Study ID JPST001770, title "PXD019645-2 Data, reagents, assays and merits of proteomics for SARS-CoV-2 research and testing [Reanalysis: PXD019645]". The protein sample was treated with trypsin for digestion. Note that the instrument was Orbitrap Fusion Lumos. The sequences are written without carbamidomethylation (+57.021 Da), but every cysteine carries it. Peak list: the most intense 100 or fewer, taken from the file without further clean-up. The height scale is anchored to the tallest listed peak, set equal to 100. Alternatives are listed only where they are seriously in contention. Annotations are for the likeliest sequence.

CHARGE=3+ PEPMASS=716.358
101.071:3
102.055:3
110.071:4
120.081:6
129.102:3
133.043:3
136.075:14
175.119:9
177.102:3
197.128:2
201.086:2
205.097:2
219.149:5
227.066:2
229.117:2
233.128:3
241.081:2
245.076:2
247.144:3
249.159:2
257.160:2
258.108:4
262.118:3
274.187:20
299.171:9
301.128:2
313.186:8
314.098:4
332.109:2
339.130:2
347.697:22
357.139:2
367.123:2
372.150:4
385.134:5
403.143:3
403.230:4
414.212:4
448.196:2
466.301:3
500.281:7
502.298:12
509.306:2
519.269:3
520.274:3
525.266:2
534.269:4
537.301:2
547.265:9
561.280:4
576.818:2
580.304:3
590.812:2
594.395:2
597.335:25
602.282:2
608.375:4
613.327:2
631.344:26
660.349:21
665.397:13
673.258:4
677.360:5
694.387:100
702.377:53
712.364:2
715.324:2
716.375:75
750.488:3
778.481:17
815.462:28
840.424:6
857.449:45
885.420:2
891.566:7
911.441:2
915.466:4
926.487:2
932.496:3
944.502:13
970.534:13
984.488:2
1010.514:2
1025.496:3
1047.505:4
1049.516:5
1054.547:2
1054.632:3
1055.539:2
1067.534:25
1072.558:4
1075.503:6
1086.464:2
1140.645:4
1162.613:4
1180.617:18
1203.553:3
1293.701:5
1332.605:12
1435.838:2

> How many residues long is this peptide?
A total of 18 residues.

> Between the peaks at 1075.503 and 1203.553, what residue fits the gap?
A difference of 128.050 is observed; it matches glutamine (Q), residue mass 128.059.

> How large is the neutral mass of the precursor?
2146.052 Da, which is the difference m/z − 1.00728 multiplied by 3.

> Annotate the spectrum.
y1 +R 175.119; y2 +V 274.187; y3 +E 403.230; y4 +V 502.298; y5 +E 631.344; y6 +A 702.377; y7 +I 815.462; y8 +E 944.502; y9 +Q 1072.558; b2 +VF 247.144; b4 +YH 547.265; b5 +L 660.349; b8 +PTG 915.466; b9 +C 1075.503; b10 +Q 1203.553; b10++ 602.282; b11 +E 1332.605; y2-NH3 257.160; y5-H2O 613.327; y8-H2O 926.487; y9-H2O 1054.547; a2 219.149; a4 519.269; a9 1047.505; int. YHL 414.212; int. FYH 448.196; int. FYHL 561.280; int. PTGCQE 673.258; immonium Q 101.071; immonium E 102.055; immonium H 110.071; immonium F 120.081; immonium C(cam) 133.043; immonium Y 136.075

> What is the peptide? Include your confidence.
{"VFYHLPTGCQEIAEVEVR": 0.99}

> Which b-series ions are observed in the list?
b2, b4, b5, b8, b9, b10 and b11.

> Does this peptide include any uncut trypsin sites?
No, none.

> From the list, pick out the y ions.
y1, y2, y3, y4, y5, y6, y7, y8 and y9.

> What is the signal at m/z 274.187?
That peak, m/z 274.187, is y2: the last 2 residues (VR), charge 1+.